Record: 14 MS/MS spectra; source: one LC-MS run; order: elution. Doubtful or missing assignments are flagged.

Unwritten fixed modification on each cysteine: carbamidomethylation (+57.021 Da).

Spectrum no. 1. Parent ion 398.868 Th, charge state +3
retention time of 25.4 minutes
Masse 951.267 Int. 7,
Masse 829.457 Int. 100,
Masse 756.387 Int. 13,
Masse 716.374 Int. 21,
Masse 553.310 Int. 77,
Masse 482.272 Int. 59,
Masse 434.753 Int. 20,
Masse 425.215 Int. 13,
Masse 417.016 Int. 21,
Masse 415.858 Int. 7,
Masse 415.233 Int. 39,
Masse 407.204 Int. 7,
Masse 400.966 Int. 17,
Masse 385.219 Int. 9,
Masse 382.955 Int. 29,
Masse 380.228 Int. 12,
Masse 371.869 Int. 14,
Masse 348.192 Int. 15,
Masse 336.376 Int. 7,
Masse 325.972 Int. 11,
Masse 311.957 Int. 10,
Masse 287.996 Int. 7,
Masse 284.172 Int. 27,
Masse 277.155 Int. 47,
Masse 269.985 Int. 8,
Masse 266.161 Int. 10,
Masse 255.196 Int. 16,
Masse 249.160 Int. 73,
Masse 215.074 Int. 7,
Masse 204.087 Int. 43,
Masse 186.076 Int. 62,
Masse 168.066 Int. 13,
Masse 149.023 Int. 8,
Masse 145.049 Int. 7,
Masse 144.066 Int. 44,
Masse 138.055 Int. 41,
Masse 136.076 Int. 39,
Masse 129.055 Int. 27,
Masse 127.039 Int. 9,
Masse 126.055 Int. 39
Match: LYAPT[Glycan:O-HexNAc1Hex1]HK
P(correct): 0.90
Explained peaks: 136.076 imm(Y), 138.055 HexNAc fragment oxonium, 144.066 HexNAc fragment oxonium, 168.066 HexNAc-2H2O oxonium, 186.076 HexNAc-H2O oxonium, 204.087 HexNAc oxonium, 249.160 a(2), 266.161 y(2)-H2O, 277.155 b(2), 284.172 y(2), 348.192 b(3), 385.219 y(3), 407.204 int(APTH), 415.233 Y0^2, 482.272 y(4), 553.310 y(5), 716.374 y(6), 829.457 Y0

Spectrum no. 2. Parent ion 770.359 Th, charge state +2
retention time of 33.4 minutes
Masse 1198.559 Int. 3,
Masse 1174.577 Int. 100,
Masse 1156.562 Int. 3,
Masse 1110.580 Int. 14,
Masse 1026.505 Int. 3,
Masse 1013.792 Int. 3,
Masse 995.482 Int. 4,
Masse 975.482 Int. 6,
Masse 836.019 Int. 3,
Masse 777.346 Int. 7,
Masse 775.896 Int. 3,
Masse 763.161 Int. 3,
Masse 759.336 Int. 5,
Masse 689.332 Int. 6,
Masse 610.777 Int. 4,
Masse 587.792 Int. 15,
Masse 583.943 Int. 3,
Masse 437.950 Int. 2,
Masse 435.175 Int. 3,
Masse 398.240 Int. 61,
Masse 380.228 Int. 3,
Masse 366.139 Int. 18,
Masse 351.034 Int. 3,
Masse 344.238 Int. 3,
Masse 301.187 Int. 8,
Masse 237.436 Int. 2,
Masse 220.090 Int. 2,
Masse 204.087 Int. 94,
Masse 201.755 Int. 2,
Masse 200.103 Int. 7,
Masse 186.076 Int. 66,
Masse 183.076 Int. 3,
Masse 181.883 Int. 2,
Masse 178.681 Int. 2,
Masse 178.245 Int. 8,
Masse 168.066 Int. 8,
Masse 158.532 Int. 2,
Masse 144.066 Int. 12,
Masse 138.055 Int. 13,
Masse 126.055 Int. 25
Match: not identified

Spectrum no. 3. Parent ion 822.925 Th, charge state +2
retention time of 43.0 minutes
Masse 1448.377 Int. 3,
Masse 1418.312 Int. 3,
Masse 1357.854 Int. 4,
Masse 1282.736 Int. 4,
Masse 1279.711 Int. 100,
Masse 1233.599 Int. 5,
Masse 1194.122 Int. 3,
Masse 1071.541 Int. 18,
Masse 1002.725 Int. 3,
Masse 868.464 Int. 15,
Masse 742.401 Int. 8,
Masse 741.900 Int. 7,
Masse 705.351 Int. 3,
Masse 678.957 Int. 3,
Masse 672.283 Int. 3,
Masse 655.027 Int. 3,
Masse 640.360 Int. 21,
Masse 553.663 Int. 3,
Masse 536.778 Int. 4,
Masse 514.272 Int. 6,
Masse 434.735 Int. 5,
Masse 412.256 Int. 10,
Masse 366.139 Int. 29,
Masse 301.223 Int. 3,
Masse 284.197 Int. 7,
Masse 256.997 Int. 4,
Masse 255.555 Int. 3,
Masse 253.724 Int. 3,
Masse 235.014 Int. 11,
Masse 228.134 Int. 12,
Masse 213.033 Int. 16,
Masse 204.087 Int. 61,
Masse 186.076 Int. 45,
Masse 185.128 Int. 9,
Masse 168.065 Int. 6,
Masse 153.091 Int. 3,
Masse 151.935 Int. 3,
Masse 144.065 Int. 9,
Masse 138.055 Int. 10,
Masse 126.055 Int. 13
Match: none found

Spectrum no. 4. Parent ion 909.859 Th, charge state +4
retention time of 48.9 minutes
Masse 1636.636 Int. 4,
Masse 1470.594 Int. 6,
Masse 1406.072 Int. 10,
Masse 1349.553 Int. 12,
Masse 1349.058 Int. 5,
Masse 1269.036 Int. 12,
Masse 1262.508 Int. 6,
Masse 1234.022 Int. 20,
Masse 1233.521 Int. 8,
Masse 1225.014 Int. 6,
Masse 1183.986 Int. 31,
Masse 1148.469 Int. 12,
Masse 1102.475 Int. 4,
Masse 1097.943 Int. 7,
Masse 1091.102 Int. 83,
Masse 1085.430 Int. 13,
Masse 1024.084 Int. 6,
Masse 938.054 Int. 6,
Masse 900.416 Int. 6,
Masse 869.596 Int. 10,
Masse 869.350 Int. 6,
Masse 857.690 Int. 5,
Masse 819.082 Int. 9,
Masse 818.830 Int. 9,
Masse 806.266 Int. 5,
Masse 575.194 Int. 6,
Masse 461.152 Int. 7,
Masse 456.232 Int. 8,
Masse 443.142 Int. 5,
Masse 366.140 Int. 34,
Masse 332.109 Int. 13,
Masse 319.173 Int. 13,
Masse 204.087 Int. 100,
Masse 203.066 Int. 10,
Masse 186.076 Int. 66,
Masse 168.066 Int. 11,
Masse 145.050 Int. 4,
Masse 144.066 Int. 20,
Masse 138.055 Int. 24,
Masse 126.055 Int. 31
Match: SDEENCAVATCRPDEFQCSDGNCIHGSR + O-linked sugar of composition HexNAc1Hex1 (+365.132 Da) (site open)
P(correct): 0.90
Explained peaks: 138.055 HexNAc fragment oxonium, 144.066 HexNAc fragment oxonium, 168.066 HexNAc-2H2O oxonium, 186.076 HexNAc-H2O oxonium, 203.066 b(2), 204.087 HexNAc oxonium, 319.173 y(3), 332.109 b(3), 366.140 HexHexNAc oxonium, 443.142 b(4)-H2O, 456.232 y(4), 461.152 b(4), 575.194 b(5), 806.266 b(7), 869.350 Y1^4, 869.596 Y1^4 13C, 900.416 y(8), 1085.430 b(18)^2, 1091.102 Y0^3, 1097.943 y(18)^2, 1102.475 y(10), 1148.469 y(19)^2, 1183.986 y(20)^2, 1225.014 y(21)-NH3^2, 1233.521 y(21)^2, 1234.022 y(21)^2 13C, 1262.508 y(11), 1269.036 y(22)^2, 1349.058 y(23)^2, 1349.553 y(23)^2 13C, 1406.072 y(24)^2, 1470.594 y(25)^2

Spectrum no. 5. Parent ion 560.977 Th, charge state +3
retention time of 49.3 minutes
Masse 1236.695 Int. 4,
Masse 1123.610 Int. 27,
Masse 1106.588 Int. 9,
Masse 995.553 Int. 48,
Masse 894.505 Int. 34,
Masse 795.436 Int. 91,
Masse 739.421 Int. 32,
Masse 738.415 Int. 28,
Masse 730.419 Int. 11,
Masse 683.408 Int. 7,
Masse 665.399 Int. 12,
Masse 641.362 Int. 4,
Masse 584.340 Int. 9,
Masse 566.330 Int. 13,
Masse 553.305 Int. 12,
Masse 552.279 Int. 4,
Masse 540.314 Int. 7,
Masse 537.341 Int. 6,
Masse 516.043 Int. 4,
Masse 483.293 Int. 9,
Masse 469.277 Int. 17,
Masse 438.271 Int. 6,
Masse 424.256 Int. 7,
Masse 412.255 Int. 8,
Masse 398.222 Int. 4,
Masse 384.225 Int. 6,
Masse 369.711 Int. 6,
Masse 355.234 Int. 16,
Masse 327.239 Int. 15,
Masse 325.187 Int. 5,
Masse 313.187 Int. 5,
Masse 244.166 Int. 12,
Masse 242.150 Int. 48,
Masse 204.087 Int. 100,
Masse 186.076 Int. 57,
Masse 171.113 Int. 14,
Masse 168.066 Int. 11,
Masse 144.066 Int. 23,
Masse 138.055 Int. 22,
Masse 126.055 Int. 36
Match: VAALQTVGPTAGPAPK + O-linked sugar of composition HexNAc1 (+203.079 Da) (site open)
P(correct): 0.90
Explained peaks: 138.055 HexNAc fragment oxonium, 144.066 HexNAc fragment oxonium, 168.066 HexNAc-2H2O oxonium, 171.113 b(2), 186.076 HexNAc-H2O oxonium, 204.087 HexNAc oxonium, 242.150 b(3), 244.166 y(2), 313.187 int(ALQ), 327.239 a(4), 355.234 b(4), 369.711 y(8)^2, 384.225 int(AALQ), 398.222 y(9)^2, 412.255 y(4), 469.277 y(5), 483.293 b(5), 540.314 y(6), 553.305 y(12)-H2O^2, 566.330 b(6)-H2O, 584.340 b(6), 641.362 y(7), 665.399 b(7)-H2O, 683.408 b(7), 738.415 y(8), 739.421 Y0^2, 795.436 y(9), 894.505 y(10), 995.553 y(11), 1106.588 y(12)-NH3, 1123.610 y(12), 1236.695 y(13)

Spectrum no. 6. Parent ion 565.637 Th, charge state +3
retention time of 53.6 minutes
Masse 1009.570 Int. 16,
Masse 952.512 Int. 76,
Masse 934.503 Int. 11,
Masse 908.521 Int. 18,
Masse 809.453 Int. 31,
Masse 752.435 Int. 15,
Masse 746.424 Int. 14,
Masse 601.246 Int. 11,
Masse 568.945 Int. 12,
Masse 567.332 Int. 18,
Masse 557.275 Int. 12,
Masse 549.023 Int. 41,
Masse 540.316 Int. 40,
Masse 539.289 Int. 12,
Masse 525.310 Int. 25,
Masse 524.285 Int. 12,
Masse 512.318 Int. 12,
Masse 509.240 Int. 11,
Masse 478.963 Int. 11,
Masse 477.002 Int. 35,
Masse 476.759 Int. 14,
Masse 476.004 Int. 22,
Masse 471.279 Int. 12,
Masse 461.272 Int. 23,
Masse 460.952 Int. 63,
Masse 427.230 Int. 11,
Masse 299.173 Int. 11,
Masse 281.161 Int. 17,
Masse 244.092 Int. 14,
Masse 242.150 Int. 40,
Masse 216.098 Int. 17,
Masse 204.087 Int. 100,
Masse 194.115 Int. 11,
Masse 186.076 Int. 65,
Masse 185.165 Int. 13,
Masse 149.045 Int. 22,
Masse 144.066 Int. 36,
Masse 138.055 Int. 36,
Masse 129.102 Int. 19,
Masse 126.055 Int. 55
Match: unassigned

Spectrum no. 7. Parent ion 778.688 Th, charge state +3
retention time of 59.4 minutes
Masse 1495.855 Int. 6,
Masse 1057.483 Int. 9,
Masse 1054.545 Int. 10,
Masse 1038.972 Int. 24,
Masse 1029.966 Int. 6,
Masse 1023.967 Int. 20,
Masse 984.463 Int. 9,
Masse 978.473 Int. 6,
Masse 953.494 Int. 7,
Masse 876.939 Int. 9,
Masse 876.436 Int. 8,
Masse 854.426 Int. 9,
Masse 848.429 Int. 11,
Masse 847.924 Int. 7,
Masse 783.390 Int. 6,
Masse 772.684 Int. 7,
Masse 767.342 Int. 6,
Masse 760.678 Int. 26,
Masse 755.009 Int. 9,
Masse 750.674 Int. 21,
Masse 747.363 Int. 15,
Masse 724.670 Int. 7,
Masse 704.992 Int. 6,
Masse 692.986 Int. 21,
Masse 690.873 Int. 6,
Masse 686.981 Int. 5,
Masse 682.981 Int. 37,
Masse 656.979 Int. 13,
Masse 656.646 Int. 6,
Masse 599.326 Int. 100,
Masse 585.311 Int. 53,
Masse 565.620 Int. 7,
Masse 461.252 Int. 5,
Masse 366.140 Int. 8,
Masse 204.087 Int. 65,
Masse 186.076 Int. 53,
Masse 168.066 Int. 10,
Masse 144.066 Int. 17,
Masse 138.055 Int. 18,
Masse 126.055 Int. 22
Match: CGGPGCGGLVT[Glycan:O-HexNAc1Hex1]VAHNAWQK
P(correct): 0.90
Explained peaks: 138.055 HexNAc fragment oxonium, 144.066 HexNAc fragment oxonium, 168.066 HexNAc-2H2O oxonium, 186.076 HexNAc-H2O oxonium, 204.087 HexNAc oxonium, 366.140 HexHexNAc oxonium, 461.252 y(3), 565.620 y(16)^3, 656.979 Y0^3, 690.873 y(13)^2, 724.670 Y1^3, 783.390 y(6), 847.924 y(16)^2, 848.429 y(16)^2 13C, 854.426 y(7), 876.436 y(17)^2, 876.939 y(17)^2 13C, 953.494 y(8), 1054.545 y(9)

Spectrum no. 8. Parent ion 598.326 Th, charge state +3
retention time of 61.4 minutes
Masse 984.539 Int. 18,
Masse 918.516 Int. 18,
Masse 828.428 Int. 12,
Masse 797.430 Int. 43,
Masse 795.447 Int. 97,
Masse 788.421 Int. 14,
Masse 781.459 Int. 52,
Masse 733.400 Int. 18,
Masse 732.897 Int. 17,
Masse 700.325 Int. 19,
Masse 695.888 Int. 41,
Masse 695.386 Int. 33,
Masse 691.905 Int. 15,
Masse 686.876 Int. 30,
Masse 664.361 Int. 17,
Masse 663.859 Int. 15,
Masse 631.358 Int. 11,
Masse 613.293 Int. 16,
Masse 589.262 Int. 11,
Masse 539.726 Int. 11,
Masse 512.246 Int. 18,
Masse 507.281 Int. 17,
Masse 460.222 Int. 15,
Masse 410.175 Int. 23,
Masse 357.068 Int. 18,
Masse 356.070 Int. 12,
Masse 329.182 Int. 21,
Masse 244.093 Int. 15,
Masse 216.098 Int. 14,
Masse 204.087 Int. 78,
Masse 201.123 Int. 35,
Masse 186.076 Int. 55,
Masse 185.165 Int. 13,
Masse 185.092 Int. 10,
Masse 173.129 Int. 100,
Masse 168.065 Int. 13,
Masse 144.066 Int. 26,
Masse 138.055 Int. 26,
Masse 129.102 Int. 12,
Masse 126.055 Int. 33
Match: unknown

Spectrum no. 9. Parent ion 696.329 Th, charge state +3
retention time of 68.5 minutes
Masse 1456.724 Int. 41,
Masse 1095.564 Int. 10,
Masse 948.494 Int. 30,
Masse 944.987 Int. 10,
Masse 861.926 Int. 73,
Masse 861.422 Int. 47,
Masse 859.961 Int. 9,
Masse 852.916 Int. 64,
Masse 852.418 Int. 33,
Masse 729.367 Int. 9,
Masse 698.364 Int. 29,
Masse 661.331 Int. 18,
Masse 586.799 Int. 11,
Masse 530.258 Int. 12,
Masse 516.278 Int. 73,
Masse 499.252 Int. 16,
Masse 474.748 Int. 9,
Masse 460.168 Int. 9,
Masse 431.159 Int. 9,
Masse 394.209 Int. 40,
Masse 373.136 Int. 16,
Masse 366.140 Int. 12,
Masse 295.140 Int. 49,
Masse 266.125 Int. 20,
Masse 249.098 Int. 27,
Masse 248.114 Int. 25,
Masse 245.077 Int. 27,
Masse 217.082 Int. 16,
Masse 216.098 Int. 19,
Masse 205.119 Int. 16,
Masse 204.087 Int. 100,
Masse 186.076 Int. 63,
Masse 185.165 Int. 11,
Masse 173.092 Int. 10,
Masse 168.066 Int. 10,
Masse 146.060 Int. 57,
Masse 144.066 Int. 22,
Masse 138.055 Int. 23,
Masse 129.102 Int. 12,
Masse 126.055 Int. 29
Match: unassigned

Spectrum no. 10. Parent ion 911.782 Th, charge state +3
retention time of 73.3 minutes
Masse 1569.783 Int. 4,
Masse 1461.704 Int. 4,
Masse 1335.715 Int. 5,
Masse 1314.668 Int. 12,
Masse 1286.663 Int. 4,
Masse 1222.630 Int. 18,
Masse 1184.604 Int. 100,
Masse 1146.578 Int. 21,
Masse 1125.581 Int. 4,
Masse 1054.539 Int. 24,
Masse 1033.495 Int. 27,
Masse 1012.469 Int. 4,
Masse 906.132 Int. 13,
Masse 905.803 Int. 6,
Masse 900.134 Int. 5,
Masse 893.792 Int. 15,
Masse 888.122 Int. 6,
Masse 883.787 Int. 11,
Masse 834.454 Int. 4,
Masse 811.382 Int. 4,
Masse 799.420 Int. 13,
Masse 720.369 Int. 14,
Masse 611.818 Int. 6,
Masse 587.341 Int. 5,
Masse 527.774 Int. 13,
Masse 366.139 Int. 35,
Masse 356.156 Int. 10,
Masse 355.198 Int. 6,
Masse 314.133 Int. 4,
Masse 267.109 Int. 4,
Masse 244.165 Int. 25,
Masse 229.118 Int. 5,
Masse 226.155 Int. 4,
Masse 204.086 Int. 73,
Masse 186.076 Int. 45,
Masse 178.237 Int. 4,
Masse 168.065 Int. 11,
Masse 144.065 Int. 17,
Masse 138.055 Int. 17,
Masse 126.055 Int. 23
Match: no confident match

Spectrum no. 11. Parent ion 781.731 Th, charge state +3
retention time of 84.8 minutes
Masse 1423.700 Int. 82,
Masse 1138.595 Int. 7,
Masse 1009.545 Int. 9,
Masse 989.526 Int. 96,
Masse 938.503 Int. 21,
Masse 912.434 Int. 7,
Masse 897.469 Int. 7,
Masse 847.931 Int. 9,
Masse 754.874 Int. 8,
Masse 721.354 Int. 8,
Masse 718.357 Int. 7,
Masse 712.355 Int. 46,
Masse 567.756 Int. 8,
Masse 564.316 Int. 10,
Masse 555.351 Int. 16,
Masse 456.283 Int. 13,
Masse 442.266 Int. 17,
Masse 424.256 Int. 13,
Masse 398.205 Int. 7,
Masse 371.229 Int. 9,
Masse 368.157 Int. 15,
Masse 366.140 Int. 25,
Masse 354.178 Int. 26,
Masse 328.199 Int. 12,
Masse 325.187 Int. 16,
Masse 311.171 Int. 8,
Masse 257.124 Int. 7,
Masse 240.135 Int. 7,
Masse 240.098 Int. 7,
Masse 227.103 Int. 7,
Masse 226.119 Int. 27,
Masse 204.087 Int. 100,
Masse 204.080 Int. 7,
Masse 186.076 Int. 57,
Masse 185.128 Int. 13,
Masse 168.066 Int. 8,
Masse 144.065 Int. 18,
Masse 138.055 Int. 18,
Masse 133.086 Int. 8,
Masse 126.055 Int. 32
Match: ALVSALPGMEAPLSHLESR + O-linked sugar of composition HexNAc1Hex1 (+365.132 Da) (site open)
P(correct): 0.90
Explained peaks: 138.055 HexNAc fragment oxonium, 144.065 HexNAc fragment oxonium, 168.066 HexNAc-2H2O oxonium, 185.128 b(2), 186.076 HexNAc-H2O oxonium, 204.087 HexNAc oxonium, 366.140 HexHexNAc oxonium, 371.229 b(4), 424.256 b(5)-H2O, 442.266 b(5), 555.351 b(6), 712.355 y(13)^2, 847.931 y(16)^2, 897.469 y(17)^2, 938.503 y(8), 989.526 Y0^2, 1009.545 y(9), 1138.595 y(10), 1423.700 y(13)

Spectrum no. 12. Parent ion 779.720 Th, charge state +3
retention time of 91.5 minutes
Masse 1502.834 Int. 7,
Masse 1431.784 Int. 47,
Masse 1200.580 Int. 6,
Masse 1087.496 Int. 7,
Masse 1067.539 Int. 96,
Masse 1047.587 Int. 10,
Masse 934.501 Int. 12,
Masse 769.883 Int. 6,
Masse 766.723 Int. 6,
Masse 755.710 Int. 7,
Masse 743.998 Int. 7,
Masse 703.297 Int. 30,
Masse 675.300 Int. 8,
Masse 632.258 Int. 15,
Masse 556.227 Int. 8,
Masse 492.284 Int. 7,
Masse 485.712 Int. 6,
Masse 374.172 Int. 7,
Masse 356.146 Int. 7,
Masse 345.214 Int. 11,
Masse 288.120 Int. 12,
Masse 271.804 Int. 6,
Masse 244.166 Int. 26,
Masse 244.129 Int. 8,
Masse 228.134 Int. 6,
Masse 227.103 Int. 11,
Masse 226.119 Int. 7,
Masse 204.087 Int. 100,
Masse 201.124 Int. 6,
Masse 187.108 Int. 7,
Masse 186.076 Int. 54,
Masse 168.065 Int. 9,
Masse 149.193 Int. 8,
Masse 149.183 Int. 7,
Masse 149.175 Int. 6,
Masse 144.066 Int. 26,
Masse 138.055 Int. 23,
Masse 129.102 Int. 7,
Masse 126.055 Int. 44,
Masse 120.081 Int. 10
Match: FPEEEAPSTVLSQNLFTPK, carrying O-linked sugar of composition HexNAc1 (+203.079 Da) at an undetermined site
P(correct): 0.90
Explained peaks: 120.081 imm(F), 129.102 y(1)-H2O, 138.055 HexNAc fragment oxonium, 144.066 HexNAc fragment oxonium, 168.065 HexNAc-2H2O oxonium, 186.076 HexNAc-H2O oxonium, 201.124 int(TV), 204.087 HexNAc oxonium, 227.103 int(PE), 228.134 int(NL), 244.166 y(2), 345.214 y(3), 356.146 int(PEE), 374.172 b(3), 492.284 y(4), 556.227 int(PEEEA), 632.258 b(5), 675.300 a(6), 703.297 b(6), 934.501 y(8), 1047.587 y(9), 1067.539 Y0^2, 1087.496 b(10), 1200.580 b(11), 1431.784 y(13), 1502.834 y(14)

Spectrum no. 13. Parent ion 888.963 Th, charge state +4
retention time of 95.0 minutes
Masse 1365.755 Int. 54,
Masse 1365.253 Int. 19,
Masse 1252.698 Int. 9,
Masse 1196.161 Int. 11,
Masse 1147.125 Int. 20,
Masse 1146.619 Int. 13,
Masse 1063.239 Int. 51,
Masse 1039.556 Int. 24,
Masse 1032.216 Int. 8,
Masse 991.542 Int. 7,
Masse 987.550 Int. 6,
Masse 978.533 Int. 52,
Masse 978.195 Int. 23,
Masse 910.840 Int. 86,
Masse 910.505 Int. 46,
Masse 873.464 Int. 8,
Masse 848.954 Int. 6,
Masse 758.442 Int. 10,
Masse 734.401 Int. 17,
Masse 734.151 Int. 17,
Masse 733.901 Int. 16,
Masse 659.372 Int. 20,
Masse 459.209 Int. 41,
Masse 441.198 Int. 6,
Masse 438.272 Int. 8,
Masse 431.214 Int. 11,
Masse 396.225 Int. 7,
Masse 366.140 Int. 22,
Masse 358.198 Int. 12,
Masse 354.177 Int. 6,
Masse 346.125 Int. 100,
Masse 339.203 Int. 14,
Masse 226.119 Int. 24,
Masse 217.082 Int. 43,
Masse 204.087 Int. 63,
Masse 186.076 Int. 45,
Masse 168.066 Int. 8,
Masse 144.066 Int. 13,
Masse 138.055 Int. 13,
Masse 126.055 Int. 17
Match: unidentified

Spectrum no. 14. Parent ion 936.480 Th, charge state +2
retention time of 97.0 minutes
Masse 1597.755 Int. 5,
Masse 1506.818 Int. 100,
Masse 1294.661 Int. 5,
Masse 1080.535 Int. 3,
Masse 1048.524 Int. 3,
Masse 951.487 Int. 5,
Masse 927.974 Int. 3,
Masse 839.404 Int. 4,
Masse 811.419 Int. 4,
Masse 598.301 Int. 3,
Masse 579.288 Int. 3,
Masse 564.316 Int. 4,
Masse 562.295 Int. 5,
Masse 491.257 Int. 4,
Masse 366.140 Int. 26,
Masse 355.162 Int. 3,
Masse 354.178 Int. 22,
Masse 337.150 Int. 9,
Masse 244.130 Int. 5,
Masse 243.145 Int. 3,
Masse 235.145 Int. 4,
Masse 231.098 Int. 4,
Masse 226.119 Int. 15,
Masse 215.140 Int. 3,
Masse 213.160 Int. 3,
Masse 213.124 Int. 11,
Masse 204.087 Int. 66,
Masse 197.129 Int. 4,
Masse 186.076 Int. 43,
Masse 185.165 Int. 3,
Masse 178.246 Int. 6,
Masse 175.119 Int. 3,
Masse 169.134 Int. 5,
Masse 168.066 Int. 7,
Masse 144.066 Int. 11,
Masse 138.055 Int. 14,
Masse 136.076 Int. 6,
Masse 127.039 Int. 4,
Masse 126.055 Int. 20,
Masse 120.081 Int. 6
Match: LVTLEEFLASTQR with O-linked sugar of composition HexNAc1Hex1 (+365.132 Da); the site is not settled
P(correct): 0.90
Explained peaks: 120.081 imm(F), 138.055 HexNAc fragment oxonium, 144.066 HexNAc fragment oxonium, 168.066 HexNAc-2H2O oxonium, 175.119 y(1), 185.165 a(2), 186.076 HexNAc-H2O oxonium, 197.129 int(TL-H2O), 204.087 HexNAc oxonium, 213.160 b(2), 215.140 int(TL), 366.140 HexHexNAc oxonium, 491.257 y(4), 562.295 y(5), 951.487 y(8), 1080.535 y(9), 1294.661 y(11), 1506.818 Y0

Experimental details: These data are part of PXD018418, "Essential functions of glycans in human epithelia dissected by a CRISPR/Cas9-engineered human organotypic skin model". The sample under study is from Homo sapiens. Enzyme used for proteolysis: trypsin. The mass spectrometer used for acquisition was Orbitrap Fusion Lumos.